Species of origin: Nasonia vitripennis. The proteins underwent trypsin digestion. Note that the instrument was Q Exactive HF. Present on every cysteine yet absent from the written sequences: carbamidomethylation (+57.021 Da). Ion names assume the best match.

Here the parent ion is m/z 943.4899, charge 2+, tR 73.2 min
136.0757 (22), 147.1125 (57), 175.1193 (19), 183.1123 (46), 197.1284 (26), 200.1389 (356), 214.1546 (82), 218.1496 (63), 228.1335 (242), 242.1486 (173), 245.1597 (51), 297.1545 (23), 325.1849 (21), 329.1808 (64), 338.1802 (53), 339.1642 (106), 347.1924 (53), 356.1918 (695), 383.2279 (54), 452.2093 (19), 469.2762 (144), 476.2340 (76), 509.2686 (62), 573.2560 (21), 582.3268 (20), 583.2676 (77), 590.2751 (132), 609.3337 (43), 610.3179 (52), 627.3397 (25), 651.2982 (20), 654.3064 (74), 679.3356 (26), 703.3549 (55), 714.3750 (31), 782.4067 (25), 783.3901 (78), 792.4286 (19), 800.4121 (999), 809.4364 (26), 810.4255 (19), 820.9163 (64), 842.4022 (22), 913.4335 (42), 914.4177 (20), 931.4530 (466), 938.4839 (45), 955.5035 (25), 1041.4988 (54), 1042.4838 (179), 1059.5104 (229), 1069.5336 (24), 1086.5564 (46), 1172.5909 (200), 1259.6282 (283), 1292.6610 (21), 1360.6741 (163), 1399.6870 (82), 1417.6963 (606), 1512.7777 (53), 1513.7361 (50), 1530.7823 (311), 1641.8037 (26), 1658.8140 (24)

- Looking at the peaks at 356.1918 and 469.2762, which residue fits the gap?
  Observed difference: 113.0844. Matching residue: leucine or isoleucine (L/I). Residue mass: 113.0841.

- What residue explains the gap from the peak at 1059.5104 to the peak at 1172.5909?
  They sit 113.0805 apart, and that matches leucine or isoleucine (L/I) (residue mass 113.0841).

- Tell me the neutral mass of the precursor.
  Take the m/z, subtract 1.00728, multiply what remains by 2, and you get 1884.965 Da.

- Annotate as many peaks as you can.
  y1 +K 147.1125, y2 +A 218.1496, y3 +E 347.1924, y4 +E 476.2340, y5 +N 590.2751, y6 +L 703.3549, y7 +P 800.4121, y8 +M 931.4530, y9 +Q 1059.5104, y10 +L 1172.5909, y11 +S 1259.6282, y12 +T 1360.6741, y13 +G 1417.6963, y14 +L 1530.7823, b2 +NL 228.1335, b3 +Q 356.1918, b4 +L 469.2762, b6 +GT 627.3397, b7 +S 714.3750, b10 +LQM 1086.5564, y3-H2O 329.1808, y5-NH3 573.2560, y7-H2O 782.4067, y7-NH3 783.3901, y8-H2O 913.4335, y8-NH3 914.4177, y9-H2O 1041.4988, y9-NH3 1042.4838, y13-H2O 1399.6870, y14-H2O 1512.7777, y15-NH3 1641.8037, y15-H2O 2+ 820.9163, b3-H2O 338.1802, b3-NH3 339.1642, b5-NH3 509.2686, b6-H2O 609.3337, b6-NH3 610.3179, b8-NH3 810.4255, b9-NH3 938.4839, b10-NH3 1069.5336, a2 200.1389, internal LQ-CO 214.1546, internal LQ 242.1486, internal PLN 325.1849, internal PLNEE 583.2676, internal PLNEEA 654.3064

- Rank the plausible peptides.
  NLQLGTSLQMPLNEEAK 0.99

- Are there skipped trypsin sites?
  None present.

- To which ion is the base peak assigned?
  That's y7 at m/z 800.4121, in other words the last 7 residues (PLNEEAK), charge 1+.